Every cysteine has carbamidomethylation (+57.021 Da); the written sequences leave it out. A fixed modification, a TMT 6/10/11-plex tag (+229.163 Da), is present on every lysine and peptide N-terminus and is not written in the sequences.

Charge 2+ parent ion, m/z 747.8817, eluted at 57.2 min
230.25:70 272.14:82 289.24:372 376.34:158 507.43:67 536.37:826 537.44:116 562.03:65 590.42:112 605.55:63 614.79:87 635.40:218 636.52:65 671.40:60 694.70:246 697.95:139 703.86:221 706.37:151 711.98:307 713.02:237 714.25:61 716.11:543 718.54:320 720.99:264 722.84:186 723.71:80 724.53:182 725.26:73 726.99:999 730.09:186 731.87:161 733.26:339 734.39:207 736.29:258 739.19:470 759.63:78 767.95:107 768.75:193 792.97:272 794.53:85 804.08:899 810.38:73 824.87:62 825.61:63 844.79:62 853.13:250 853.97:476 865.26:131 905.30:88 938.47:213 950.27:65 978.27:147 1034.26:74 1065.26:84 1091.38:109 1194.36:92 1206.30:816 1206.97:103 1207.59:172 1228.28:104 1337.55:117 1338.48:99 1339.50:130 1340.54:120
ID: ACEQFLLDNR (0.99)
Bonds covered: 3 of 9 | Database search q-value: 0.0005 | Protein match: Isoform 2 of Acyl-coenzyme A thioesterase 11 (ACOT11, Q8WXI4-2) | Location: 575-584 | Organism: Homo sapiens
Peak annotations: {"289.24": "y2 +NR", "905.30": "y7", "590.42": "b3 +ACE", "718.54": "b4 +Q", "272.14": "y2-NH3", "759.63": "y6-H2O", "739.19": "prec-H2O++"}

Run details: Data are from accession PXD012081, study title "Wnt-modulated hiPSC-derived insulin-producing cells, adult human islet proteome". Species sampled: Homo sapiens. The sample: run type: fraction series; material: hiPSC-derived pancreatic endocrine cells and adult pancreatic islets (mixed in TMT pool); extract: basic pH reversed-phase peptide fraction. Protein cleavage by trypsin. The measurements used Orbitrap Fusion as the mass spectrometer and CID for fragmentation. MS2 resolution: low (0.5 m/z tolerance).